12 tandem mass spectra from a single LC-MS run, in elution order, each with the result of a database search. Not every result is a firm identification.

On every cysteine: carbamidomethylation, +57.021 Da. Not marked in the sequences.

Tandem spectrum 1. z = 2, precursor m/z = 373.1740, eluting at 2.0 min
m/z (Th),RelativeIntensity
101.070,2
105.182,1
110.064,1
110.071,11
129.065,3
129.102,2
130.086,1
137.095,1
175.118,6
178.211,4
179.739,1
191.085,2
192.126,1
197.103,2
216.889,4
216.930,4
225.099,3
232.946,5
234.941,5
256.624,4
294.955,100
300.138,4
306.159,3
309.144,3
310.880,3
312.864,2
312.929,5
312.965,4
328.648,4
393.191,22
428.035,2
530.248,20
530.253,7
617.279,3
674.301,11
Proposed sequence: AGSHSMR (0.99)
Molecular formula: C28H48N12O10S
Observed mass: 744.333 Da
Peak assignments: {"393.191": "y_3", "530.248": "y_4", "110.071": "immonium H", "674.301": "y_6", "175.118": "y_1", "256.624": "y_4-H2O++", "300.138": "y_5-H2O++", "328.648": "y_6-H2O++", "617.279": "y_5", "309.144": "y_5++", "306.159": "y_2", "129.065": "b_2", "101.070": "a_2"}

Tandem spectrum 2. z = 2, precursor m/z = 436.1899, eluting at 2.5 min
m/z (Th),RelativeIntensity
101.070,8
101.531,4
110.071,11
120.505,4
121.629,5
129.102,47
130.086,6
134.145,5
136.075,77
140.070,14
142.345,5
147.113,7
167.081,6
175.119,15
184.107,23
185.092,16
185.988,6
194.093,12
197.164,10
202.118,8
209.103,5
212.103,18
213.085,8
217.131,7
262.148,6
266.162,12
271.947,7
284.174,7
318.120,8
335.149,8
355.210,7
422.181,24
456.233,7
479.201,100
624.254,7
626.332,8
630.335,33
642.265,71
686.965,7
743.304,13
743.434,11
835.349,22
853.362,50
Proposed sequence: QTYGSCR (0.99)
Molecular formula: C34H54N12O13S
Observed mass: 870.365 Da
Peak assignments: {"479.201": "y_4", "136.075": "immonium Y", "642.265": "y_5", "422.181": "y_3", "212.103": "b_2-H2O", "175.119": "y_1", "101.070": "a_1", "318.120": "y_2-NH3", "335.149": "y_2", "202.118": "a_2", "213.085": "b_2-NH3", "624.254": "y_5-H2O"}

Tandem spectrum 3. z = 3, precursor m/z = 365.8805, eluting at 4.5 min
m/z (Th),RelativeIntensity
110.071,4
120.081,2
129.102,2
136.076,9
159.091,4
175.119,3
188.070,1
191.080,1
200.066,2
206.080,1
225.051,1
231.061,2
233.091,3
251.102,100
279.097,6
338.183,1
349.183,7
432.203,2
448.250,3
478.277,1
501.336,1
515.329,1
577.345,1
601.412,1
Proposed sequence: LLHGGVAVSSR (0.90)
Molecular formula: C47H82N16O14
Observed mass: 1094.620 Da
Peak assignments: {"349.183": "y_3", "110.071": "immonium H", "175.119": "y_1", "448.250": "y_4", "577.345": "b_6", "478.277": "b_5"}

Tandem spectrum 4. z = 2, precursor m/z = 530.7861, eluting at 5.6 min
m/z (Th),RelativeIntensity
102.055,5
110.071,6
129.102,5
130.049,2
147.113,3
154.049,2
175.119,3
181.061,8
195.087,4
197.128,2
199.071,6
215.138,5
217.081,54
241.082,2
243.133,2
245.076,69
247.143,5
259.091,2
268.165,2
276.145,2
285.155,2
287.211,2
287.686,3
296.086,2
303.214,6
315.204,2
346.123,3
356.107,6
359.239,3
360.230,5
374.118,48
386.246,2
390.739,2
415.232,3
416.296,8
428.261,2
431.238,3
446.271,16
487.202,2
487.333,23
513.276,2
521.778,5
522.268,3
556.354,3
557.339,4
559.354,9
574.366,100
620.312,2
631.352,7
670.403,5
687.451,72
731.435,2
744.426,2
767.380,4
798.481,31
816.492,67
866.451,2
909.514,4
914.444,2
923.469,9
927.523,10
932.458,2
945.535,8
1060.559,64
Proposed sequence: DEELASLRK (0.95); or DEELSALRK (0.05)
The peaks leave doubt about the order of one residue pair.
Molecular formula: C44H77N13O17
Observed mass: 1059.558 Da
Peak assignments (best match): {"574.366": "y_5", "687.451": "y_6", "245.076": "b_2", "816.492": "y_7", "1060.559": "precursor", "217.081": "a_2", "374.118": "b_3", "798.481": "y_7-H2O", "927.523": "y_8-H2O", "416.296": "y_3", "945.535": "y_8", "356.107": "b_3-H2O", "303.214": "y_2", "102.055": "immonium E", "129.102": "y_1-H2O", "215.138": "int EL-CO", "521.778": "precursor-H2O++", "557.339": "y_5-NH3", "346.123": "a_3", "287.686": "y_5++", "556.354": "y_5-H2O", "522.268": "precursor-NH3++", "147.113": "y_1", "241.082": "int EE-H2O", "487.202": "b_4", "259.091": "int EE", "243.133": "int EL", "428.261": "int ASLR"}

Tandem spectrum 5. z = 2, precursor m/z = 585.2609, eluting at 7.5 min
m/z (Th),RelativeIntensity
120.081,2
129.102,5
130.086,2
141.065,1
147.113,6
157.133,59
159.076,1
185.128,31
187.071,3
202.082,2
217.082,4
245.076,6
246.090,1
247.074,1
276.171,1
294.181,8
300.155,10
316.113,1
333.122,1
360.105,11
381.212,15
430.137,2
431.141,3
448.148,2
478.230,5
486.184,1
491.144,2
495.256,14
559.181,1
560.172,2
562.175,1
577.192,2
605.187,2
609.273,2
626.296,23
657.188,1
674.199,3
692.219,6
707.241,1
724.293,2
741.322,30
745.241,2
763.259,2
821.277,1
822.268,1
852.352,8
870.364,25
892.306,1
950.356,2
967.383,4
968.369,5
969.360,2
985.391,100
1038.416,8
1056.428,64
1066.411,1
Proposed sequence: LADEDMNSFK (0.99)
Molecular formula: C49H76N12O19S
Observed mass: 1168.507 Da
Peak assignments: {"985.391": "y_8", "1056.428": "y_9", "157.133": "a_2", "185.128": "b_2", "741.322": "y_6", "870.364": "y_7", "626.296": "y_5", "381.212": "y_3", "495.256": "y_4", "360.105": "int DED", "300.155": "b_3", "852.352": "y_7-H2O", "294.181": "y_2", "1038.416": "y_9-H2O", "245.076": "int DE", "147.113": "y_1", "968.369": "y_8-NH3", "129.102": "y_1-H2O", "478.230": "y_4-NH3", "967.383": "y_8-H2O", "217.082": "int DE-CO", "187.071": "int AD", "431.141": "int ADED", "491.144": "int DEDM", "609.273": "y_5-NH3", "120.081": "immonium F", "724.293": "y_6-NH3", "130.086": "y_1-NH3", "448.148": "int DMNS", "202.082": "int NS", "333.122": "int MNS", "246.090": "int MN", "159.076": "int AD-CO", "316.113": "int ADE", "247.074": "int DM", "276.171": "y_2-H2O"}

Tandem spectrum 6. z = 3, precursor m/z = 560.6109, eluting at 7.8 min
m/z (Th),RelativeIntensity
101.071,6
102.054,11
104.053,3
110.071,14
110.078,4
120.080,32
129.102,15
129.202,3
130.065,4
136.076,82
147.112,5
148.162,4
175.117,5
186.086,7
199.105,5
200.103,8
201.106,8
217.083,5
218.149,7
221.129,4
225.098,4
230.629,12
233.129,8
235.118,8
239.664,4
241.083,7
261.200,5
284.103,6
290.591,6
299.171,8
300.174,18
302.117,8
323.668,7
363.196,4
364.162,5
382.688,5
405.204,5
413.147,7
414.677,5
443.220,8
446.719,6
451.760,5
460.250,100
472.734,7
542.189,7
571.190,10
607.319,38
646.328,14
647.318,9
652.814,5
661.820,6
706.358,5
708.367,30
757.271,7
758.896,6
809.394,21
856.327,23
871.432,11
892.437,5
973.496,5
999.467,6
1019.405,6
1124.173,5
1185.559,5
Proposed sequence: YPPHSVQYTFPSTR (0.99)
Molecular formula: C78H110N20O22
Observed mass: 1678.811 Da
Peak assignments: {"460.250": "y_4", "136.076": "immonium Y", "607.319": "y_5", "120.080": "immonium F", "708.367": "y_6", "809.394": "b_7", "110.071": "immonium H", "646.328": "int PPHSVQ", "230.629": "y_4++", "871.432": "y_7", "233.129": "a_2", "443.220": "y_4-NH3", "235.118": "int PH", "101.071": "immonium Q", "661.820": "y_11++", "405.204": "b_7++", "652.814": "y_11-H2O++", "175.117": "y_1", "363.196": "y_3", "225.098": "int HS"}

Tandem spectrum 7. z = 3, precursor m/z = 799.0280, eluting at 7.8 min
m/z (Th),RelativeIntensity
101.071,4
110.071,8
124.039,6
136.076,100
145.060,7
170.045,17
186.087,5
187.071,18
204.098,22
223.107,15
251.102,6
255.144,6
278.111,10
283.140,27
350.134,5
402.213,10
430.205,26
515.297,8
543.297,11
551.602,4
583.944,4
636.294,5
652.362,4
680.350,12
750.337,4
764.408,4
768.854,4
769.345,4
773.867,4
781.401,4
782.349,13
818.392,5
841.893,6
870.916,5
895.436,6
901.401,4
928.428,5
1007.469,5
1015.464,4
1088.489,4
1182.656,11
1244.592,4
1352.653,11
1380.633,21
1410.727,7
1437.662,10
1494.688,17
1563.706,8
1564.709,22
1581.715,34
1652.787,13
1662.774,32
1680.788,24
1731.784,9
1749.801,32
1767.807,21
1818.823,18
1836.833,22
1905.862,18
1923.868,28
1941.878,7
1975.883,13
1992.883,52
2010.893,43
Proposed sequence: unknown
Observed mass: 2394.062 Da

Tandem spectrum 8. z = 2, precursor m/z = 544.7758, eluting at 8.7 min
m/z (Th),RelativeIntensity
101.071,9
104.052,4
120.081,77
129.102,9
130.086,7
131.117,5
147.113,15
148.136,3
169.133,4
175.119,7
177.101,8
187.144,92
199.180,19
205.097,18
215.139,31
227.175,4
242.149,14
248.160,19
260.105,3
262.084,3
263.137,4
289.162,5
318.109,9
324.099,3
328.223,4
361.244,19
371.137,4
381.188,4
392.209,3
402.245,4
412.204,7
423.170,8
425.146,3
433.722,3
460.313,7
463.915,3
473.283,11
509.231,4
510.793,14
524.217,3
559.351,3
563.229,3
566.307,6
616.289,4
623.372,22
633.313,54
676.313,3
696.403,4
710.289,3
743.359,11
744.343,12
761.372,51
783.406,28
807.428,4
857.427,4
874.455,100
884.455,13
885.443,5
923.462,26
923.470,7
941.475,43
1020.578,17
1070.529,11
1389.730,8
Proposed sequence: FGTCYVLTK (0.99)
Molecular formula: C50H77N11O14S
Observed mass: 1087.537 Da
Peak assignments: {"120.081": "immonium F", "941.475": "y_8", "783.406": "y_6", "923.462": "y_8-H2O", "623.372": "y_5", "248.160": "y_2", "361.244": "y_3", "205.097": "b_2", "147.113": "y_1", "884.455": "y_7", "129.102": "y_1-H2O", "177.101": "a_2", "423.170": "int CYV", "130.086": "y_1-NH3", "460.313": "y_4", "392.209": "y_6++", "433.722": "y_7-H2O++", "524.217": "int TCYV", "710.289": "b_6-H2O", "425.146": "int TCY"}

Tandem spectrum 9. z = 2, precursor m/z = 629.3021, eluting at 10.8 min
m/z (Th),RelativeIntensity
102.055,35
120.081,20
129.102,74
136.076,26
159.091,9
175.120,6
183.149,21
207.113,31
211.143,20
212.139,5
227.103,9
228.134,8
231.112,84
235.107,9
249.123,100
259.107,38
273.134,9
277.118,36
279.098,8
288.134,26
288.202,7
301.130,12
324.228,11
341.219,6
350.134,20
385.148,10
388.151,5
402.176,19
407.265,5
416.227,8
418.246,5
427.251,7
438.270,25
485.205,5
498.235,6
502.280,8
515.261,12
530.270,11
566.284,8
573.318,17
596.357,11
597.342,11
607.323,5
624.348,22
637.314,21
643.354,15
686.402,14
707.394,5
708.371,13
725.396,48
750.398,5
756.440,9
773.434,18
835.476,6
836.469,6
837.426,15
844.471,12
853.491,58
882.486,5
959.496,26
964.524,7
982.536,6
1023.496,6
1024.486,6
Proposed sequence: AYDASLAM[+15.9949]LMR (0.45); or AYDASLAMLM[+15.9949]R (0.45)
Too few site-determining ions to place the modification firmly.
Observed mass: 1256.590 Da
Peak assignments (best match): {"207.113": "a_2", "959.496": "y_9-CH4SO", "136.076": "immonium Y", "637.314": "y_5", "350.134": "b_3", "773.434": "y_7-CH4SO", "573.318": "y_5-CH4SO", "837.426": "y_7", "686.402": "y_6-CH4SO", "844.471": "y_8-CH4SO", "235.107": "b_2", "502.280": "y_4-CH4SO", "566.284": "y_4", "1023.496": "y_9", "175.120": "y_1", "750.398": "y_6"}

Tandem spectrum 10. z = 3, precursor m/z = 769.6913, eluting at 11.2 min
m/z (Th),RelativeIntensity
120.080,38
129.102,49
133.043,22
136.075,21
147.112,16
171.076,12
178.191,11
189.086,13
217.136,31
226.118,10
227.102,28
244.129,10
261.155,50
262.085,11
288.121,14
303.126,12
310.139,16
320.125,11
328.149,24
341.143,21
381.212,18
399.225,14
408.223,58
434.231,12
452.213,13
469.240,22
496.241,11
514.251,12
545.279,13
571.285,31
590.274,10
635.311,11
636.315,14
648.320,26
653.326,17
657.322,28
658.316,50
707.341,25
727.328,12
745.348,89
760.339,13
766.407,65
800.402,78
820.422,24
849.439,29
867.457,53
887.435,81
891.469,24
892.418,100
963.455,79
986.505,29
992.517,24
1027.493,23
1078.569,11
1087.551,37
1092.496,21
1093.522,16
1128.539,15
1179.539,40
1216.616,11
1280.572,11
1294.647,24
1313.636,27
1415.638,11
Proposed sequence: KPDQPSLTCTSEAFSSYFNK (0.99)
Molecular formula: C101H151N25O35S
Observed mass: 2306.052 Da
Peak assignments: {"892.418": "y_7", "745.348": "y_6", "963.455": "y_8", "766.407": "b_7", "408.223": "y_3", "867.457": "b_8", "658.316": "y_5", "261.155": "y_2", "129.102": "y_1-H2O", "1179.539": "y_10", "120.080": "immonium F", "571.285": "y_4", "849.439": "b_8-H2O", "1027.493": "b_9", "133.043": "immonium C(cam)", "469.240": "b_4", "136.075": "immonium Y", "1092.496": "y_9", "341.143": "int PDQ", "653.326": "b_6", "147.112": "y_1", "1128.539": "b_10", "399.225": "int PSLT", "452.213": "b_4-NH3", "189.086": "int TS", "514.251": "b_9++", "434.231": "b_8++", "727.328": "y_6-H2O", "171.076": "int TS-H2O", "262.085": "int TC", "1415.638": "b_13", "1280.572": "y_11", "635.311": "b_6-H2O", "590.274": "y_10++", "244.129": "y_2-NH3", "226.118": "b_4-H2O++"}

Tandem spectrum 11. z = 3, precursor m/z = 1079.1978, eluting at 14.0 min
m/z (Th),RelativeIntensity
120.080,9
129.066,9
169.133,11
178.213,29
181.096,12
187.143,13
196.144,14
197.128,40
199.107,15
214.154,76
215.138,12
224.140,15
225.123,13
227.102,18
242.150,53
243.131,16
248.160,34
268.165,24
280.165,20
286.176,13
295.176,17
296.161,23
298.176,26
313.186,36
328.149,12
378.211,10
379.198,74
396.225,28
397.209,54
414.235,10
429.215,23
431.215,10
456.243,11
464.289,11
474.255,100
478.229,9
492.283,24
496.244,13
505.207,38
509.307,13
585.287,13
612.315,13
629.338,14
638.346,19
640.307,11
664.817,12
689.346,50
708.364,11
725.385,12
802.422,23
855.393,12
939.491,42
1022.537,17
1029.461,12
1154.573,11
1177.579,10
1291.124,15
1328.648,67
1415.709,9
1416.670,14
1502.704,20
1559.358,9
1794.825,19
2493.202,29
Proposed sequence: QLATLESPTVMLSAGSFSSPYEHLSQPETK (0.90)
Molecular formula: C142H223N35O49S
Observed mass: 3234.572 Da
Peak assignments: {"474.255": "y_4", "214.154": "a_2", "1328.648": "y_11", "397.209": "b_4-NH3", "242.150": "b_2", "689.346": "y_6", "939.491": "y_8", "197.128": "int TL-H2O", "313.186": "b_3", "248.160": "y_2", "2493.202": "y_23", "396.225": "b_4-H2O", "298.176": "int PTV", "268.165": "int LAT-H2O", "802.422": "y_7", "296.161": "b_3-NH3", "429.215": "int PTVM", "1502.704": "y_13", "280.165": "int PTV-H2O", "638.346": "b_6-H2O", "227.102": "int PE", "295.176": "b_3-H2O", "243.131": "int LE", "199.107": "int PT", "224.140": "b_2-H2O", "585.287": "y_5-NH3", "286.176": "int LAT", "509.307": "b_5-H2O", "225.123": "b_2-NH3", "187.143": "int TL-CO", "215.138": "int TL", "328.149": "int PET", "181.096": "int PT-H2O", "725.385": "b_7-H2O", "640.307": "int PYEHL", "1154.573": "b_11-NH3", "456.243": "y_4-H2O", "414.235": "b_4", "431.215": "int TLES", "129.066": "int AG", "120.080": "immonium F"}

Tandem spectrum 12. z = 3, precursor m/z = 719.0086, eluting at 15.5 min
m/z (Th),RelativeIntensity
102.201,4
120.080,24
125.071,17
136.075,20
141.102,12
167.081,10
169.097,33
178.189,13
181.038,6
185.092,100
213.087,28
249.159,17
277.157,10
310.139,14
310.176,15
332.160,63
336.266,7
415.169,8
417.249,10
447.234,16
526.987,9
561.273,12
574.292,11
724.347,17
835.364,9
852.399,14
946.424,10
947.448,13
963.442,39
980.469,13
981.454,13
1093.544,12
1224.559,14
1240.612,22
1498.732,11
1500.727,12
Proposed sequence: DPPAYIEEFLQQYNHYK (0.99)
Molecular formula: C101H139N23O30
Observed mass: 2154.004 Da
Peak assignments: {"185.092": "a_2", "332.160": "int PAY", "963.442": "y_7-NH3", "169.097": "int PA", "213.087": "b_2", "120.080": "immonium F", "1240.612": "y_9", "136.075": "immonium Y", "249.159": "int YI-CO", "724.347": "y_5", "447.234": "y_3", "310.176": "y_2", "310.139": "b_3", "852.399": "y_6", "980.469": "y_7", "141.102": "int PA-CO", "1093.544": "y_8", "561.273": "y_4", "277.157": "int YI", "835.364": "y_6-NH3", "415.169": "int YNH"}

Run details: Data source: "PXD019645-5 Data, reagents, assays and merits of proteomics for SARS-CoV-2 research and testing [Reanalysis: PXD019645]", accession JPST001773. Enzymatic digestion was performed using trypsin. The peptides were measured on Orbitrap Fusion Lumos.